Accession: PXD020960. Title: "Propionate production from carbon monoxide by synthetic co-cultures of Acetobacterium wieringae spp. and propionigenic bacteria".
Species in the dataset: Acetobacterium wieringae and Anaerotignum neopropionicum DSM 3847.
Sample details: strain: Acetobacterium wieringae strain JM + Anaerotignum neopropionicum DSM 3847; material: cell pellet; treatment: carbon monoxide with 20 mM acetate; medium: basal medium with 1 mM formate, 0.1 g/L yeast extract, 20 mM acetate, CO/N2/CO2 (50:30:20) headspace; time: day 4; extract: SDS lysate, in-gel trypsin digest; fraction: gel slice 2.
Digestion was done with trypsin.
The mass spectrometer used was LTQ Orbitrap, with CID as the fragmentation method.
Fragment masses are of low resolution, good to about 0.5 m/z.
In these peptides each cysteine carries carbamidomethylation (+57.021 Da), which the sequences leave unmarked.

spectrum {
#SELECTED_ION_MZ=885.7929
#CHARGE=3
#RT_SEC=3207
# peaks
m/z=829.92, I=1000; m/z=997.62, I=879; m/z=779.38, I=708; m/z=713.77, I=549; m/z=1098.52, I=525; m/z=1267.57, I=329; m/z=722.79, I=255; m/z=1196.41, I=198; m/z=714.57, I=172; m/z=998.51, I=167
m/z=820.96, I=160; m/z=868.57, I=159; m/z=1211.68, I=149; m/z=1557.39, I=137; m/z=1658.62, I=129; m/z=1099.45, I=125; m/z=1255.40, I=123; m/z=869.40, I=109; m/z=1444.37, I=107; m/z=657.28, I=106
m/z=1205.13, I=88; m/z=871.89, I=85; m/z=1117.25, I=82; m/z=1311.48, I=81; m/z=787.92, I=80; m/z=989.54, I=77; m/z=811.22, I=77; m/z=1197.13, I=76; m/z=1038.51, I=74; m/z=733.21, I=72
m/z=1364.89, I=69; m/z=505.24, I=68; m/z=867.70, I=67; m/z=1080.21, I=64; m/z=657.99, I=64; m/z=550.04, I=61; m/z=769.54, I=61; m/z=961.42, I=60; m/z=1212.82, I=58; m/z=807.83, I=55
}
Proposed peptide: VM[+15.9949]PGDNVQMEITLITPIAIEEGLR, probability 65%; alternatively VMPGDNVQM[+15.9949]EITLITPIAIEEGLR, probability 25%
Localization is not certain.
Interpreted peaks (best match):
mz,ion
657.28,b12-H2O^2
713.77,y13^2 or b13-H2O^2
722.79,b13^2
779.38,b14^2
820.96,b15-H2O^2
829.92,b15^2
961.42,b18-H2O^2
997.62,y9
998.51,y9 M+1
1098.52,y10
1099.45,y10 M+1
1117.25,b10
1196.41,y22-H2O^2 or y22-NH3^2
1205.13,y22^2
1211.68,y11
1212.82,y11 M+1
1444.37,b13
1557.39,b14
1658.62,b15